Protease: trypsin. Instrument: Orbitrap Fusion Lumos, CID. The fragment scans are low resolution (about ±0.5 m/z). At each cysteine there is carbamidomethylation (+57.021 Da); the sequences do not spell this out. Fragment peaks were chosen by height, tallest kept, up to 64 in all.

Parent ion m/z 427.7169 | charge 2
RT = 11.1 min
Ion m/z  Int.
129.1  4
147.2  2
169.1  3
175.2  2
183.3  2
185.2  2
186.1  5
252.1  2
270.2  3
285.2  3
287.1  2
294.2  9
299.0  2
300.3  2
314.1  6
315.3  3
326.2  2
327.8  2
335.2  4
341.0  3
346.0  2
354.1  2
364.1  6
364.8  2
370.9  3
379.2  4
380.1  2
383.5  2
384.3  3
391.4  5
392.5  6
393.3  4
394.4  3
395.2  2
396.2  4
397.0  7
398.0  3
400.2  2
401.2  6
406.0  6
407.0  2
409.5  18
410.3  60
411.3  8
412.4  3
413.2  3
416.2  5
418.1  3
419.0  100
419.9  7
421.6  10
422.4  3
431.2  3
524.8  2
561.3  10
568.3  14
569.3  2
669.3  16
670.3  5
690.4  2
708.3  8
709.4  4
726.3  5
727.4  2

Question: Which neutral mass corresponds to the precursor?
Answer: 853.419 Da = 2 × (m/z − 1.00728).

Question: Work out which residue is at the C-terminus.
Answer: Residue: lysine (K).

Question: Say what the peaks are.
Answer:
* 419.0 = precursor-H2O++
* 669.3 = y5
* 568.3 = y4
* 561.3 = b5
* 294.2 = y2
* 708.3 = b6
* 670.3 = y5 isotope
* 186.1 = b2
* 129.1 = y1-H2O
* 709.4 = b6 isotope
* 270.2 = b3-NH3
* 169.1 = b2-NH3
* 431.2 = y3
* 569.3 = y4 isotope
* 147.2 = y1
* 690.4 = b6-H2O

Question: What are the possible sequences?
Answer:
- GQTHHFK | 0.95

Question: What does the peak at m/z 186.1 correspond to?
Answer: You are looking at b2 at m/z 186.1, which corresponds to the first 2 residues (GQ), charge 1+.

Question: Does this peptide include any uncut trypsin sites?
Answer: Missed sites: 0.

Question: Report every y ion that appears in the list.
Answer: y1, y2, y3, y4 and y5.

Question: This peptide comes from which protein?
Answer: Cystine/glutamate transporter (Slc7a11, Q9WTR6), residues 216 to 222.